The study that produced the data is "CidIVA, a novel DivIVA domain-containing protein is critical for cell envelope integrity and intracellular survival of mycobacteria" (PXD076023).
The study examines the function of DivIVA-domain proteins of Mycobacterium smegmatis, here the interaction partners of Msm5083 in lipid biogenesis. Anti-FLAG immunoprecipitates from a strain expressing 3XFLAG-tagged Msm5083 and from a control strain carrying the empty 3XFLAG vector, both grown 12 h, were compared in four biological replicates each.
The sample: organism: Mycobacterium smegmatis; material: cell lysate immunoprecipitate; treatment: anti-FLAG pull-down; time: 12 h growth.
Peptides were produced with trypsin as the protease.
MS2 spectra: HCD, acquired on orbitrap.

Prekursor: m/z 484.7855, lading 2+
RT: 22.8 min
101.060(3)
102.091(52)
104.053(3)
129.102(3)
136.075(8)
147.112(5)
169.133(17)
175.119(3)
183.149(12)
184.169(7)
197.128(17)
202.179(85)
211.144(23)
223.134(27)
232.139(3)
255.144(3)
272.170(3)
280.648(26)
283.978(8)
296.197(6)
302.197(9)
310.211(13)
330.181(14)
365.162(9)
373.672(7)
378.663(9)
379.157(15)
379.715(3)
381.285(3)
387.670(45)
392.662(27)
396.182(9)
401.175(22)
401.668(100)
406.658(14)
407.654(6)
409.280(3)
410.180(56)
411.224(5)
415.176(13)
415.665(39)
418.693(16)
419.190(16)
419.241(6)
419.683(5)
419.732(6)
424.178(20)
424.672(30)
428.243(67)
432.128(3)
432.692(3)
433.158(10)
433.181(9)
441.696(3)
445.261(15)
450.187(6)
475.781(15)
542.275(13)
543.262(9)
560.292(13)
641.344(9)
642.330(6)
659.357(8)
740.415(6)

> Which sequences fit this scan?
LPVVDGRGR
How sure: near certain, 99%

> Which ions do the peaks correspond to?
* 428.243 = y8 2+
* 223.134 = y4 2+
* 280.648 = y5 2+
* 211.144 = b2
* 475.781 = precursor-H2O 2+
* 445.261 = y4
* 330.181 = y6 2+
* 542.275 = y5-H2O
* 560.292 = y5
* 310.211 = b3
* 183.149 = a2
* 543.262 = y5-NH3
* 641.344 = y6-H2O
* 659.357 = y6
* 642.330 = y6-NH3
* 419.732 = y8-NH3 2+
* 740.415 = y7-H2O
* 419.241 = y8-H2O 2+
* 296.197 = int. PVV
* 411.224 = int. PVVD
* 381.285 = a4
* 409.280 = b4
* 379.715 = y7 2+
* 232.139 = y2
* 175.119 = y1

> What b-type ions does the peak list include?
b2, b3 and b4.

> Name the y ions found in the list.
y1, y2, y4, y5, y6, y7 and y8.